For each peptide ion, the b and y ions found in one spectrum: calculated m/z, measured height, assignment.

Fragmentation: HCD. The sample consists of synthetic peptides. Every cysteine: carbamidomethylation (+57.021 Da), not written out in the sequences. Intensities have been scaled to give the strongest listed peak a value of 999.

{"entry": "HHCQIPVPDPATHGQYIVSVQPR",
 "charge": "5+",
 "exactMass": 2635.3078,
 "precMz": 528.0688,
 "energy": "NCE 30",
 "peakList": [[586.331, 999, "y5"], [685.399, 600, "y6"], [676.298, 589, "b5"], [387.179, 442, "b6²⁺"], [872.420, 326, "b7"], [400.230, 316, "y3"], [563.214, 310, "b4"], [338.653, 305, "b5²⁺"], [282.111, 226, "b4²⁺"], [272.172, 223, "y2"], [499.299, 222, "y4"], [436.713, 221, "b7²⁺"], [919.923, 194, "b16²⁺"], [776.915, 194, "y14²⁺"], [838.392, 150, "b15²⁺"], [175.119, 120, "y1"], [275.125, 103, "b2"], [882.955, 103, "y16²⁺"], [588.972, 65, "y16³⁺"], [728.389, 61, "y13²⁺"], [976.465, 32, "b17²⁺"], [293.669, 28, "y5²⁺"], [1084.499, 25, "b9"], [343.203, 24, "y6²⁺"], [435.156, 22, "b3"], [136.589, 15, "y2²⁺"]]}

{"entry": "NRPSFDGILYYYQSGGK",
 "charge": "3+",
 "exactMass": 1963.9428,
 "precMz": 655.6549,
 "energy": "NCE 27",
 "peakList": [[965.436, 999, "y8"], [887.437, 983, "b8"], [802.373, 879, "y7"], [774.353, 672, "b7"], [639.310, 582, "y6"], [1000.521, 541, "b9"], [1078.520, 376, "y9"], [444.222, 251, "b8²⁺"], [348.188, 179, "y4"], [500.764, 175, "b9²⁺"], [261.156, 153, "y3"], [483.222, 152, "y8²⁺"], [476.246, 132, "y5"], [1163.584, 110, "b10"], [717.331, 100, "b6"], [582.296, 81, "b10²⁺"], [387.680, 78, "b7²⁺"], [401.690, 62, "y7²⁺"], [925.957, 49, "y16²⁺"], [271.151, 45, "b2"]]}

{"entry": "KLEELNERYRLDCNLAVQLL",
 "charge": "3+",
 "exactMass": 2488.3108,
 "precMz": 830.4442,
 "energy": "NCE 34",
 "peakList": [[1009.510, 999, "b16²⁺"], [1059.044, 677, "b17²⁺"], [1123.073, 589, "b18²⁺"], [1045.535, 545, "y9"], [995.531, 499, "y16²⁺"], [780.412, 478, "b12²⁺"], [917.449, 383, "b14²⁺"], [132.102, 342, "y1"], [245.186, 323, "y2"], [973.991, 313, "b15²⁺"], [1060.052, 220, "y17²⁺"], [1181.115, 74, "y19²⁺"], [856.441, 55, "b7"], [938.989, 49, "y15²⁺"], [1124.573, 42, "y18²⁺"], [242.186, 39, "b2"], [373.245, 38, "y3"], [613.356, 37, "b5"], [371.229, 37, "b3"], [1179.615, 36, "b19²⁺"], [727.398, 32, "b6"], [860.428, 31, "b13²⁺"], [500.271, 25, "b4"]]}

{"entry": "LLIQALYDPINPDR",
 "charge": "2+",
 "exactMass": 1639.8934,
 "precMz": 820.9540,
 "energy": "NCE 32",
 "peakList": [[711.378, 999, "y6"], [227.175, 416, "b2"], [989.469, 311, "y8"], [1173.590, 263, "y10"], [1102.553, 233, "y9"], [826.405, 183, "y7"], [387.199, 164, "y3"], [539.355, 131, "b5"], [1301.648, 118, "y11"], [175.119, 115, "y1"], [501.242, 77, "y4"], [340.259, 66, "b3"], [1414.733, 45, "y12"], [468.318, 36, "b4"], [652.439, 24, "b6"], [614.326, 11, "y5"], [651.328, 9, "y11²⁺"], [290.146, 7, "y2"], [930.529, 6, "b8"], [815.503, 5, "b7"], [413.706, 4, "y7²⁺"], [1527.817, 2, "y13"], [1027.582, 2, "b9"], [707.870, 2, "y12²⁺"], [551.780, 1, "y9²⁺"]]}

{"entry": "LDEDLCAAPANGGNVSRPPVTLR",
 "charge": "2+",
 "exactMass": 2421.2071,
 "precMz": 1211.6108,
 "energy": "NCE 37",
 "peakList": [[682.425, 999, "y6"], [975.521, 879, "y19²⁺"], [175.119, 624, "y1"], [1097.555, 443, "y21²⁺"], [473.188, 427, "b4"], [767.926, 321, "y15²⁺"], [229.118, 218, "b2"], [803.445, 145, "y16²⁺"], [1033.034, 123, "y20²⁺"], [838.963, 115, "y17²⁺"], [586.272, 107, "b5"], [358.161, 100, "b3"], [626.860, 92, "y12²⁺"], [918.979, 77, "y18²⁺"], [389.251, 75, "y3"], [288.203, 71, "y2"], [1534.845, 70, "y15"], [746.303, 52, "b6"], [585.372, 50, "y5"], [683.881, 45, "y13²⁺"], [598.349, 40, "y11²⁺"], [817.340, 36, "b7"], [1155.069, 33, "y22²⁺"], [888.377, 32, "b8"], [925.558, 17, "y8"], [1195.691, 15, "y11"]]}

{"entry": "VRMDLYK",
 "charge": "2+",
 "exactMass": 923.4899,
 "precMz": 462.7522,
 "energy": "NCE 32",
 "peakList": [[502.244, 999, "b4"], [615.328, 782, "b5"], [147.113, 470, "y1"], [778.392, 362, "b6"], [310.176, 160, "y2"], [423.260, 60, "y3"], [251.626, 35, "b4²⁺"], [256.177, 33, "b2"], [669.328, 17, "y5"]]}